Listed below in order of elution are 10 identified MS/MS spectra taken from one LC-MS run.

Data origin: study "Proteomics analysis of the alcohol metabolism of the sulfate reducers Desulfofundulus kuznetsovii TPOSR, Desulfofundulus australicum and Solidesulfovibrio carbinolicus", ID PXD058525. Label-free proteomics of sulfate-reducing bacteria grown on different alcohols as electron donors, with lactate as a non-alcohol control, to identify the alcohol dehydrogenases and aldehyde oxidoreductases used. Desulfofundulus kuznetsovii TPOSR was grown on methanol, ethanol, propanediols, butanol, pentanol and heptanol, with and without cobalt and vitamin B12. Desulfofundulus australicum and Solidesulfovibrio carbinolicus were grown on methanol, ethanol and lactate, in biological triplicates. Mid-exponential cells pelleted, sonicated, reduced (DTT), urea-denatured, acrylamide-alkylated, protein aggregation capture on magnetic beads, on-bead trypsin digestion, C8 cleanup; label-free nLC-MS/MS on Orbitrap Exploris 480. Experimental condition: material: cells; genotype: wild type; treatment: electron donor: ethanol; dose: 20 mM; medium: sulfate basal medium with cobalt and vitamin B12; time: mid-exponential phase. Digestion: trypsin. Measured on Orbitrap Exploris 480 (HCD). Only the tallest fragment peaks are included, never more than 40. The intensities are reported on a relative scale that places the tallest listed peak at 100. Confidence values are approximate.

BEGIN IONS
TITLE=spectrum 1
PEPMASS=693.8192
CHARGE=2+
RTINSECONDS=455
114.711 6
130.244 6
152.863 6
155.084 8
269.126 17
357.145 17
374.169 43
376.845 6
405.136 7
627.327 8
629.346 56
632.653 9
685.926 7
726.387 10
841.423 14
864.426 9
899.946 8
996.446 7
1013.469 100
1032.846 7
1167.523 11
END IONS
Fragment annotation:
m/z 374.169: y4
m/z 627.327: b7
m/z 726.387: b8
m/z 841.423: b9
m/z 1013.469: b11
m/z 1167.523: b13
m/z 357.145: y4-NH3
m/z 996.446: b11-NH3
m/z 155.084: internal PG
m/z 269.126: internal PGN
Possible peptides:
1. SRPSGAAVDGDPGNS 0.90
Molecular formula: C54H87N19O24
Error: +4.8 ppm
Matched intensity: 65%
Source protein: Transcriptional repressor (C3Y92_12415, A0A4P6HLB1)
Position in protein: 147-161
Precursor neutral mass: 1385.624 Da
Order taken from the database: S1-A7, G10-D11, P12-G13, N14-S15

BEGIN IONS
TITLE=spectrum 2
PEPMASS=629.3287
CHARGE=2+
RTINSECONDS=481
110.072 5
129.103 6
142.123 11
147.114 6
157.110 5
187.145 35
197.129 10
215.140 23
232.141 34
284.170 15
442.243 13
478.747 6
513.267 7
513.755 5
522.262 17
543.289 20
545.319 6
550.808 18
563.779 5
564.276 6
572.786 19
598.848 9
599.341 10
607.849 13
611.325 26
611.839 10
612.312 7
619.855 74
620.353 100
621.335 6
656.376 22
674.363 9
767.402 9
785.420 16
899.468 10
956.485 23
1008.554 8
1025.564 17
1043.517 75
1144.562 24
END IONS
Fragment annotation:
m/z 147.114: y1
m/z 284.170: y2
m/z 442.243: y4
m/z 543.289: y5
m/z 656.376: y6
m/z 785.420: y7
m/z 899.468: y8
m/z 956.485: y9
m/z 478.747: y9(2+)
m/z 1043.517: y10
m/z 522.262: y10(2+)
m/z 1144.562: y11
m/z 572.786: y11(2+)
m/z 215.140: b2
m/z 129.103: y1-H2O
m/z 767.402: y7-H2O
m/z 563.779: y11-H2O(2+)
m/z 564.276: y11-NH3(2+)
m/z 197.129: b2-H2O
m/z 187.145: a2
m/z 110.072: H immonium
Possible peptides:
1. ITSGNELTSAHK 0.99
Molecular formula: C52H88N16O20
Error: +5.4 ppm
Matched intensity: 49%
Source protein: Peptidase (C3Y92_13140, A0A4P6I2Q2)
Position in protein: 21-32
Precursor neutral mass: 1256.643 Da
Order taken from the database: S9-A10

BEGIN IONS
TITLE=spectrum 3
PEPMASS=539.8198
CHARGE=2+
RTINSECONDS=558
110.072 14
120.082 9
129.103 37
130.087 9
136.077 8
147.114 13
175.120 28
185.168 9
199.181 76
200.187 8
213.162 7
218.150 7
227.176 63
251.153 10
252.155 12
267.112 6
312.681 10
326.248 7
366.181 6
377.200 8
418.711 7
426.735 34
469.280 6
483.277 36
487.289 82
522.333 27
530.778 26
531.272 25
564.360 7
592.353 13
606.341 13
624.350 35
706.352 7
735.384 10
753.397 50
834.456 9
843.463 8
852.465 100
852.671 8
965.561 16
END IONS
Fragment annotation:
m/z 147.114: y1
m/z 218.150: y2
m/z 487.289: y5
m/z 624.350: y6
m/z 312.681: y6(2+)
m/z 753.397: y7
m/z 377.200: y7(2+)
m/z 852.465: y8
m/z 426.735: y8(2+)
m/z 965.561: y9
m/z 483.277: y9(2+)
m/z 227.176: b2
m/z 326.248: b3
m/z 592.353: b5
m/z 129.103: y1-H2O
m/z 130.087: y1-NH3
m/z 469.280: y5-H2O
m/z 606.341: y6-H2O
m/z 735.384: y7-H2O
m/z 834.456: y8-H2O
m/z 843.463: b8-H2O
m/z 199.181: a2
m/z 185.168: internal LV-CO
m/z 213.162: internal LV
m/z 267.112: internal EH
m/z 366.181: internal VEH
m/z 110.072: H immonium
m/z 200.187: a2 13C
Possible peptides:
1. LLVEHPATAK 0.99
Molecular formula: C49H83N13O14
Error: +6.3 ppm
Matched intensity: 80%
Source protein: DUF1800 domain-containing protein (C3Y92_15365, A0A4P6HMS5)
Position in protein: 311-320
Precursor neutral mass: 1077.625 Da
Order taken from the database: P6-T8

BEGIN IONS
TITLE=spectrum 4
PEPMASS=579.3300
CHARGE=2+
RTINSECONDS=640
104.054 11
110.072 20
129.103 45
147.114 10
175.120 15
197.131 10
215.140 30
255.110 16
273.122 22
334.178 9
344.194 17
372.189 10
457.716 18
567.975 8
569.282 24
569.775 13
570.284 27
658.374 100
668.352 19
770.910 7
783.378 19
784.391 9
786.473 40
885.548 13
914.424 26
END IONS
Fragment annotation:
m/z 175.120: y1
m/z 658.374: y6
m/z 786.473: y7
m/z 885.548: y8
m/z 273.122: b4
m/z 372.189: b5
m/z 255.110: b4-H2O
m/z 344.194: a5
m/z 104.054: M immonium
Possible peptides:
1. GGSAVKPMVGVR 0.90
Molecular formula: C49H88N16O14S
Error: +5.9 ppm
Matched intensity: 45%
Source protein: Phosphoribosylformylglycinamidine synthase subunit PurL (purL, A0A4P6HMW7)
Position in protein: 668-679
Precursor neutral mass: 1156.645 Da
Order taken from the database: G1-A4, P7-V11
Likely co-fragmented peptide: EIMDVHQER, 2+, precursor 578.78. Ions: y4 569.282, y5 668.352, y6 783.378, y7 914.424

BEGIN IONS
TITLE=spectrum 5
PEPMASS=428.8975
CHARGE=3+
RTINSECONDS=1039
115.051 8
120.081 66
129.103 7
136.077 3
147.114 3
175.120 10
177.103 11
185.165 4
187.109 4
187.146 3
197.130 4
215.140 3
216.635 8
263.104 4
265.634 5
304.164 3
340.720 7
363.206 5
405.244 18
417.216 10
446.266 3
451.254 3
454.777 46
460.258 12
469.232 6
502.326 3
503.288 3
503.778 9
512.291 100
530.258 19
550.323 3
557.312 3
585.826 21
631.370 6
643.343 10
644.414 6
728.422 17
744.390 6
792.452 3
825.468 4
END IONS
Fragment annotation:
m/z 175.120: y1
m/z 340.720: y5(2+)
m/z 405.244: y6(2+)
m/z 454.777: y7(2+)
m/z 512.291: y8(2+)
m/z 585.826: y9(2+)
m/z 115.051: b2
m/z 451.254: y3-NH3
m/z 550.323: y4-NH3
m/z 792.452: y6-NH3
m/z 446.266: y7-NH3(2+)
m/z 503.288: y8-H2O(2+)
m/z 503.778: y8-NH3(2+)
m/z 263.104: internal FD
m/z 120.081: F immonium
Possible peptides:
1. GGFDVEIVHRR 0.90
Molecular formula: C56H89N19O16
Error: -2.2 ppm
Matched intensity: 65%
Source protein: 30S ribosomal protein S1 (C3Y92_12240, A0A4P6HRL5)
Position in protein: 129-139
Precursor neutral mass: 1283.671 Da
Order taken from the database: I7-R10
Likely co-fragmented peptide: AKYPPPEELIK, 3+, precursor 428.91. Ions: y1 147.114, b3 363.206, b4 460.258, y4 502.326, b5 557.312, y5 631.370, y6 728.422

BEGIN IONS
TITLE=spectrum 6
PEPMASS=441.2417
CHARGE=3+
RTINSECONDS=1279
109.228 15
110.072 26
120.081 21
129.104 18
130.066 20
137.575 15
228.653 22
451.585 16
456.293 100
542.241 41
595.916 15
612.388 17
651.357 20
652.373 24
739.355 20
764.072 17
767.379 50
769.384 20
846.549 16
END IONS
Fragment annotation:
m/z 456.293: y4
m/z 228.653: y4(2+)
m/z 612.388: y6
m/z 542.241: b5
m/z 110.072: H immonium
m/z 120.081: F immonium
Possible peptides:
1. AHFDAPAGVPAIR 0.90
Molecular formula: C60H92N18O16
Error: +7.1 ppm
Matched intensity: 46%
Source protein: Short-chain dehydrogenase (C3Y92_01135, A0A4P6HGP2)
Position in protein: 149-161
Precursor neutral mass: 1320.703 Da
Order taken from the database: A1-A5, P6-A7, G8-V9, P10-R13

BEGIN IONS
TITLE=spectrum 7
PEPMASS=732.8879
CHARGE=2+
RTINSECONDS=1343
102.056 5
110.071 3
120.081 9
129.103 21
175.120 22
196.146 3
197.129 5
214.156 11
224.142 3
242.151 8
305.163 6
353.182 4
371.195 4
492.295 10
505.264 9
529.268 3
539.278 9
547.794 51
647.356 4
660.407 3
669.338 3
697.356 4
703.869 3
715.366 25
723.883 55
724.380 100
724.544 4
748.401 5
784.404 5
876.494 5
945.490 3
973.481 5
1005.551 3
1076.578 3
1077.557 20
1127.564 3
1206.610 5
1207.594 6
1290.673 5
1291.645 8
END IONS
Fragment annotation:
m/z 175.120: y1
m/z 492.295: y4
m/z 784.404: y6
m/z 547.794: y9(2+)
m/z 242.151: b2
m/z 371.195: b3
m/z 973.481: b8
m/z 305.163: y2-NH3
m/z 1076.578: y9-H2O
m/z 1077.557: y9-NH3
m/z 539.278: y9-NH3(2+)
m/z 224.142: b2-H2O
m/z 353.182: b3-H2O
m/z 214.156: a2
m/z 945.490: a8
m/z 723.883: prec-H2O(2+)
m/z 724.380: prec-NH3(2+)
m/z 102.056: E immonium
m/z 120.081: F immonium
Possible peptides:
1. QIEPGRYEVAFR 0.90
Molecular formula: C66H101N19O19
Error: +6.2 ppm
Matched intensity: 72%
Source protein: Uncharacterized protein (C3Y92_09730, A0A4P6HK34)
Position in protein: 58-69
Precursor neutral mass: 1463.761 Da
Order taken from the database: Q1-I2, P4-R6, Y7-E8, V9-F11

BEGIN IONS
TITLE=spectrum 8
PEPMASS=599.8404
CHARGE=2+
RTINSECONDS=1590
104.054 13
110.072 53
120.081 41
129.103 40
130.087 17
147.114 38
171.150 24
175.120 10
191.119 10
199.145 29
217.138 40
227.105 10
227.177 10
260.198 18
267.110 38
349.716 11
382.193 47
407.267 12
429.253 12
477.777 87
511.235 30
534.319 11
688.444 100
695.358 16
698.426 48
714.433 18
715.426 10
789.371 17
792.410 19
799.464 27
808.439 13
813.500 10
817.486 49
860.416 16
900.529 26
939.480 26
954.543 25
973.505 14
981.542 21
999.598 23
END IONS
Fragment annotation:
m/z 147.114: y1
m/z 260.198: y2
m/z 407.267: y3
m/z 688.444: y6
m/z 817.486: y7
m/z 954.543: y8
m/z 477.777: y8(2+)
m/z 534.319: y9(2+)
m/z 382.193: b3
m/z 511.235: b4
m/z 792.410: b7
m/z 939.480: b8
m/z 129.103: y1-H2O
m/z 130.087: y1-NH3
m/z 217.138: a2
m/z 227.105: internal EP
m/z 267.110: internal HE
m/z 429.253: internal PIAF
m/z 104.054: M immonium
m/z 110.072: H immonium
m/z 120.081: F immonium
Possible peptides:
1. MLHEPIAFLK 0.99
Molecular formula: C57H91N13O13S
Error: +6.9 ppm
Matched intensity: 67%
Source protein: Glutamyl-tRNA reductase (hemA, A0A4P6HLU0)
Position in protein: 391-400
Precursor neutral mass: 1197.666 Da
Order taken from the database: P5-A7

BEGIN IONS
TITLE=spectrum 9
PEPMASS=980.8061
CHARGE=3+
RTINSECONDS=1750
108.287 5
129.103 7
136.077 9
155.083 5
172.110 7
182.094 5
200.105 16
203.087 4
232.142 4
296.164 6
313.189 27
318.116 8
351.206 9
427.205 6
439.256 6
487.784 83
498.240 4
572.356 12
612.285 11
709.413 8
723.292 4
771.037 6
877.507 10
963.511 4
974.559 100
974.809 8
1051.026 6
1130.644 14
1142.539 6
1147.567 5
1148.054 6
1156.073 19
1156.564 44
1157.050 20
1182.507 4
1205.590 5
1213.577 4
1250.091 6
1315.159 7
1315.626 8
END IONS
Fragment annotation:
m/z 232.142: y2
m/z 572.356: y6
m/z 709.413: y7
m/z 877.507: y9
m/z 439.256: y9(2+)
m/z 974.559: y10
m/z 487.784: y10(2+)
m/z 1130.644: y12
m/z 1156.073: y22(2+)
m/z 1213.577: y23(2+)
m/z 200.105: b2
m/z 313.189: b3
m/z 182.094: b2-H2O
m/z 296.164: b3-NH3
m/z 427.205: b4-NH3
m/z 498.240: b5-NH3
m/z 612.285: b6-H2O
m/z 172.110: a2
m/z 974.809: prec-H2O(3+)
m/z 203.087: internal MA
m/z 318.116: internal MAD
m/z 351.206: internal GVPP
m/z 136.077: Y immonium
Possible peptides:
1. QAIMADPNWNGGNYYDGVPPAHGLAVGR 0.90
Molecular formula: C130H190N38O39S
Error: +6.5 ppm
Matched intensity: 72%
Source protein: Homoserine O-acetyltransferase (metXA, A0A4P6HN95)
Position in protein: 206-233
Precursor neutral mass: 2939.396 Da
Order taken from the database: Q1-A2, M4-A5, P7-D16, G17-V18, P20-A21, G23-V26, G27-R28

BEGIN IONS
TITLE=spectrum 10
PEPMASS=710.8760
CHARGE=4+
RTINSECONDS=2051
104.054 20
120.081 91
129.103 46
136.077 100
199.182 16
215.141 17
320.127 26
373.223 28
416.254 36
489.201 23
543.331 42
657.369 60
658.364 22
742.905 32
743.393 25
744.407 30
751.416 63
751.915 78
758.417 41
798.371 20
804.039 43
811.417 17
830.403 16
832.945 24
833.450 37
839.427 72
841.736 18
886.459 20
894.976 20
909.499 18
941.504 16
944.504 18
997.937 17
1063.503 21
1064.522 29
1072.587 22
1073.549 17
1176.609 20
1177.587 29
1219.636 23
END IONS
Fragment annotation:
m/z 373.223: y3
m/z 543.331: y5
m/z 657.369: y6
m/z 758.417: y7
m/z 1072.587: y10
m/z 1219.636: y11
m/z 751.416: y14(2+)
m/z 832.945: y15(2+)
m/z 1063.503: b9
m/z 1176.609: b10
m/z 811.417: b14(2+)
m/z 742.905: y14-NH3(2+)
m/z 215.141: internal IT
m/z 489.201: internal PEFD
m/z 120.081: F immonium
m/z 136.077: Y immonium
m/z 751.915: y14(2+) 13C
m/z 833.450: y15(2+) 13C
Possible peptides:
1. EKVFPEFDALYPGKFTNVTNGITPR 0.85
2. another sequence or form 0.15
Molecular formula: C132H198N32O38
Error: +7.2 ppm
Matched intensity: 56%
Source protein: Alpha-1,4 glucan phosphorylase (C3Y92_00230, A0A4V0YQB8)
Position in protein: 449-473
Precursor neutral mass: 2839.475 Da
Order taken from the database: E1-A9, P12-K14, T16-V18, G21-I22, T23-R25